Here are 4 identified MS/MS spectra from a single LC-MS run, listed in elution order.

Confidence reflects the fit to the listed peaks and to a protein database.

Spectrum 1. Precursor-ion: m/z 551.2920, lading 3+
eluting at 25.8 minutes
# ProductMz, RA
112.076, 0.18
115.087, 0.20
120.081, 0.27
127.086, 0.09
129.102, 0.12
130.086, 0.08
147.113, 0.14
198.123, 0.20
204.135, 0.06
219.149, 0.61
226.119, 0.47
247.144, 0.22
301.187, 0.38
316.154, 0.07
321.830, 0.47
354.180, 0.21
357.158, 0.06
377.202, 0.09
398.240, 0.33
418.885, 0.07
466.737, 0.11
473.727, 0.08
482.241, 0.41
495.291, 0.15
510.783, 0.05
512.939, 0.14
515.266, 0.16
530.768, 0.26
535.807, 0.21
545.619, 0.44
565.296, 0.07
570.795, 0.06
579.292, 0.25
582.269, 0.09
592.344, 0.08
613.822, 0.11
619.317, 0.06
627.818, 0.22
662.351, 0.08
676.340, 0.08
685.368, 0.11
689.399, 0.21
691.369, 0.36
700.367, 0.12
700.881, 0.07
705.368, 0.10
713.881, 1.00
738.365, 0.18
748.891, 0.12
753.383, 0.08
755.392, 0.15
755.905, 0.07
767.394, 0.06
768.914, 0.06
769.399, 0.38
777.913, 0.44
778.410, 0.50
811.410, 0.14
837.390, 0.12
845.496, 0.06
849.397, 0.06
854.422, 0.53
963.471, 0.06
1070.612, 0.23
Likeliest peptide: PQGGNQPQRPPPPPGK (99%)
Bonds covered: 12 of 15
Neutral mass: 1650.854 Da
What each peak is: 147.113 -> y1, 204.135 -> y2, 301.187 -> y3, 398.240 -> y4, 495.291 -> y5, 592.344 -> y6, 689.399 -> y7, 845.496 -> y8, 1070.612 -> y10, 535.807 -> y10++, 685.368 -> y13++, 713.881 -> y14++, 777.913 -> y15++, 226.119 -> b2, 582.269 -> b6, 963.471 -> b9, 482.241 -> b9++, 530.768 -> b10++, 579.292 -> b11++, 627.818 -> b12++, 676.340 -> b13++, 753.383 -> b15++, 129.102 -> y1-H2O, 130.086 -> y1-NH3, 705.368 -> y14-NH3++, 769.399 -> y15-NH3++, 473.727 -> b9-NH3++, 198.123 -> a2, 545.619 -> p-NH3+++, 778.410 -> y15++ 13C

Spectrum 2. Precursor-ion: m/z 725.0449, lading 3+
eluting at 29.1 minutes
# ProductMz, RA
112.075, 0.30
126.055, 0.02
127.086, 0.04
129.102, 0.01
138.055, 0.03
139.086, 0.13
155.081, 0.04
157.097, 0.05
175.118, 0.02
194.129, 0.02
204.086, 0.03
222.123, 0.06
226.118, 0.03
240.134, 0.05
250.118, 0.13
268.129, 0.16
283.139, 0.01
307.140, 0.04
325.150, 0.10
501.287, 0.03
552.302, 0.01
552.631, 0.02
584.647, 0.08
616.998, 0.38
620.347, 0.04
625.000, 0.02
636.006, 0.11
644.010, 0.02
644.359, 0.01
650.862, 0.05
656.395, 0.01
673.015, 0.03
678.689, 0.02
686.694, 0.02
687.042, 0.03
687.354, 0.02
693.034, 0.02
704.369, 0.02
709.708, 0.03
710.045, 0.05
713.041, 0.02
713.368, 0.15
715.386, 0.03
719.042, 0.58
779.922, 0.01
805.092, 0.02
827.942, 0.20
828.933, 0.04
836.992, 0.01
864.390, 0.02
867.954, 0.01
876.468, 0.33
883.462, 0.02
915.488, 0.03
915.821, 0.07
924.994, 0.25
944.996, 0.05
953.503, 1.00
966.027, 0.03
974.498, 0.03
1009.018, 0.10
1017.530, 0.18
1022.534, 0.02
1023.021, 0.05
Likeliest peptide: [+42.0106]-PQGPPPQEGNKPQRPPPPGR (99%)
Bonds covered: 10 of 19
Neutral mass: 2172.113 Da
What each peak is: 175.118 -> y1, 620.347 -> y6, 501.287 -> y9++, 650.862 -> y12++, 715.386 -> y13++, 827.942 -> y15++, 876.468 -> y16++, 924.994 -> y17++, 616.998 -> y17+++, 953.503 -> y18++, 636.006 -> y18+++, 1017.530 -> y19++, 678.689 -> y19+++, 268.129 -> b2, 325.150 -> b3, 867.954 -> y16-NH3++, 944.996 -> y18-NH3++, 1009.018 -> y19-NH3++, 250.118 -> b2-H2O, 307.140 -> b3-H2O, 112.075 -> a1, 240.134 -> a2, 719.042 -> p-H2O+++, 127.086 -> int. GP-CO, 155.081 -> int. GP, 226.118 -> int. PQ, 283.139 -> int. QGP

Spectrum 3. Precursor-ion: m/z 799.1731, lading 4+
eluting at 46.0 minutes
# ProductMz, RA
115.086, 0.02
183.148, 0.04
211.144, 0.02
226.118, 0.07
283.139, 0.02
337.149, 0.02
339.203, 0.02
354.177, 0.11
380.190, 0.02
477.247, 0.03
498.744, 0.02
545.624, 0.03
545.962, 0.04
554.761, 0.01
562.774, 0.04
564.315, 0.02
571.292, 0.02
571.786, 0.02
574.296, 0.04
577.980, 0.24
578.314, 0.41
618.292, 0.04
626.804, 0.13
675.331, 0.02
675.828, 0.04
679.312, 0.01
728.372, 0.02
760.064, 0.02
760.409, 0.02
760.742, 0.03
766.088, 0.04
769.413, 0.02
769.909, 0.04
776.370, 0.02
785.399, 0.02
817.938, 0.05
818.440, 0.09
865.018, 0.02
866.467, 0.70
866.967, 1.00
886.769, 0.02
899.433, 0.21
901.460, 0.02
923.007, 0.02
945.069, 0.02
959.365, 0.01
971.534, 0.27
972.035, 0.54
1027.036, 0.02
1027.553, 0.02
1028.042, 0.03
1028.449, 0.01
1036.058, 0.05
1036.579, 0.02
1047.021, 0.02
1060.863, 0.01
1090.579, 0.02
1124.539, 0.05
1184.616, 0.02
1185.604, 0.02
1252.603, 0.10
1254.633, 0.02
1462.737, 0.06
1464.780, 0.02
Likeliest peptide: PQGPPPPGGNPQQPLPPPAGKPQGPPPPPQGGR (90%)
Bonds covered: 15 of 32
Neutral mass: 3192.663 Da
What each peak is: 1184.616 -> y12, 769.413 -> y16++, 817.938 -> y17++, 545.624 -> y17+++, 866.467 -> y18++, 577.980 -> y18+++, 923.007 -> y19++, 971.534 -> y20++, 226.118 -> b2, 283.139 -> b3, 380.190 -> b4, 477.247 -> b5, 574.296 -> b6, 728.372 -> b8, 785.399 -> b9, 899.433 -> b10, 1124.539 -> b12, 1252.603 -> b13, 1462.737 -> b15, 339.203 -> int. QPL, 354.177 -> int. PQQ, 564.315 -> int. PQQPL, 545.962 -> y17+++ 13C, 578.314 -> y18+++ 13C, 818.440 -> y17++ 13C, 866.967 -> y18++ 13C, 972.035 -> y20++ 13C

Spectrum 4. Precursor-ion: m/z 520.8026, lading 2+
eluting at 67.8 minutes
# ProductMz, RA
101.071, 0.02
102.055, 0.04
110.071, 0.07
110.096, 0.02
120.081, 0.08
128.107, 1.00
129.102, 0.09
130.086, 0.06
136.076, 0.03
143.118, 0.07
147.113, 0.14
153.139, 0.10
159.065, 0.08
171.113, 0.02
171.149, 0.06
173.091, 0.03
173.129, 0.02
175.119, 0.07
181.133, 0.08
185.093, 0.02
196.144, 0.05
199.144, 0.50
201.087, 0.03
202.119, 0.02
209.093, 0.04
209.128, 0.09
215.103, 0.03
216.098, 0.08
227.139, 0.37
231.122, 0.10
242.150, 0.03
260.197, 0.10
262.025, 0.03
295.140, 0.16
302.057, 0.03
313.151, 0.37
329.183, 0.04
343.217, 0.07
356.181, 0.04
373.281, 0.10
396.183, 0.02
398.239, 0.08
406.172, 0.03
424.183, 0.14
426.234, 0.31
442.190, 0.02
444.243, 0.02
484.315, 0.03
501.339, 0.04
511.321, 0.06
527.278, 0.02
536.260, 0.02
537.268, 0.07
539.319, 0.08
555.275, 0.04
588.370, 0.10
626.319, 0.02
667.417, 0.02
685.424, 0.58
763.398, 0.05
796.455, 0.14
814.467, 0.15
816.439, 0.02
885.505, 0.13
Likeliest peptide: [+42.0106]-LAEPSQLLK (99%)
Bonds covered: 8 of 8
Neutral mass: 1039.591 Da
What each peak is: 147.113 -> y1, 260.197 -> y2, 373.281 -> y3, 501.339 -> y4, 588.370 -> y5, 685.424 -> y6, 343.217 -> y6++, 814.467 -> y7, 885.505 -> y8, 227.139 -> b2, 356.181 -> b3, 129.102 -> y1-H2O, 130.086 -> y1-NH3, 484.315 -> y4-NH3, 667.417 -> y6-H2O, 796.455 -> y7-H2O, 209.128 -> b2-H2O, 763.398 -> b7-H2O, 128.107 -> a1, 199.144 -> a2, 173.091 -> int. AE-CO, 185.093 -> int. PS, 201.087 -> int. AE, 216.098 -> int. SQ, 242.150 -> int. QL, 295.140 -> int. PSQ-H2O, 313.151 -> int. PSQ, 329.183 -> int. SQL, 426.234 -> int. PSQL, 442.190 -> int. EPSQ, 539.319 -> int. PSQLL, 101.071 -> imm(Q), 102.055 -> imm(E)

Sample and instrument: Sample organism: Homo sapiens. The sample was digested using trypsin. Which fragmentation method? HCD.